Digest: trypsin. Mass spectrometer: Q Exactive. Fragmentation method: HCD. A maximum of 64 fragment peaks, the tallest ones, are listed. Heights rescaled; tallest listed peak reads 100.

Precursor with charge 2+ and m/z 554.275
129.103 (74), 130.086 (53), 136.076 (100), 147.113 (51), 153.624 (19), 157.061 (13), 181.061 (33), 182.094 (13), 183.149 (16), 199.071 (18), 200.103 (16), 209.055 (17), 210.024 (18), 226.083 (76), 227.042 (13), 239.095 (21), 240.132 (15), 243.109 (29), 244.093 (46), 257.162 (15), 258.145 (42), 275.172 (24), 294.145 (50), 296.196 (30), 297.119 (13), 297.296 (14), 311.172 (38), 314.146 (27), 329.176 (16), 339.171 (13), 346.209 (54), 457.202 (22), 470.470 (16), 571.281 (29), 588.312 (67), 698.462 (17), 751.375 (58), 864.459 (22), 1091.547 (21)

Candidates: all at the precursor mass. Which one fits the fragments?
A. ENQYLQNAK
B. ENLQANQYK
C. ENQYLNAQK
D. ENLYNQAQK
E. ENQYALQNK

ENLYNQAQK, labeled D.

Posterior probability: 99%
Peaks accounted for: 129.103 (y1-H2O); 130.086 (y1-NH3); 136.076 (imm(Y)); 147.113 (y1); 200.103 (int QA); 226.083 (b2-H2O); 243.109 (int NQ); 244.093 (b2); 257.162 (y2-H2O); 258.145 (y2-NH3); 275.172 (y2); 314.146 (int NQA); 339.171 (b3-H2O); 346.209 (y3); 571.281 (y5-NH3); 588.312 (y5); 751.375 (y6); 864.459 (y7)